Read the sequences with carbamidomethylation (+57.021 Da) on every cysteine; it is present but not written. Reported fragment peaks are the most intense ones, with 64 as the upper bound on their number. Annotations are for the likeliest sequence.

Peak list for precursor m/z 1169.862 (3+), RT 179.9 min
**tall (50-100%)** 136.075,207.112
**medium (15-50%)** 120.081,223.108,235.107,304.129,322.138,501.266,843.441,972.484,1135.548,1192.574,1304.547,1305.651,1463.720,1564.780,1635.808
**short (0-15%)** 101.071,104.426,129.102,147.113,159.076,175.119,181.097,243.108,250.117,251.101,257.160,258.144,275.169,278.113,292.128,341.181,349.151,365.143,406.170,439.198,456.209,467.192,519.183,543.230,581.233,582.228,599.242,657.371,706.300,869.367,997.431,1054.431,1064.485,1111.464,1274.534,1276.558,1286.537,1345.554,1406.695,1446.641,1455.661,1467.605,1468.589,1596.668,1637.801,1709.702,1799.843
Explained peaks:
y1	147.113
y2	275.169
y4	501.266
y5	657.371
y6	843.441
y7	972.484
y8	1135.548
y9	1192.574
y10	1305.651
y11	1406.695
y12	1463.720
y13	1564.780
y14	1635.808
b2	235.107
b3	322.138
b5	599.242
b9	1054.431
b11	1304.547
b12	1467.605
b14	1709.702
y1-18	129.102
y2-18	257.160
y2-17	258.144
y21-17(2+)	1276.558
y24-17(2+)	1446.641
b3-18	304.129
b4-18	467.192
b5-18	581.233
b11-18	1286.537
a2	207.112
internal-TG	159.076
internal-SY-28	223.108
internal-QN	243.108
internal-YN-28	250.117
internal-SY	251.101
internal-YN	278.113
internal-YQ	292.128
internal-PDK	341.181
internal-NYA	349.151
internal-SYN	365.143
internal-YQN	406.170
internal-PDKD	456.209
internal-PDKDSY	706.300
Q immonium	101.071
F immonium	120.081
Y immonium	136.075
Possible sequences: {"SFSYNPDKDSYYQNYATGTLGYEWRPEQK": "99%"}
Modified residues: none | Molecular formula: C159H219N39O52 | Monoisotopic mass: 3506.5691 Da | Matched intensity: 86%

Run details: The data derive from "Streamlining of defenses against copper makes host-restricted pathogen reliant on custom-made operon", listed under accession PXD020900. This sample is of Bordetella bronchiseptica origin. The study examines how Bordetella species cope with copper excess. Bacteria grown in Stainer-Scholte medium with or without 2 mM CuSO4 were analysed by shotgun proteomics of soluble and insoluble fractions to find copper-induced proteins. Proteins were proteolysed with trypsin. MS instrument: Q Exactive.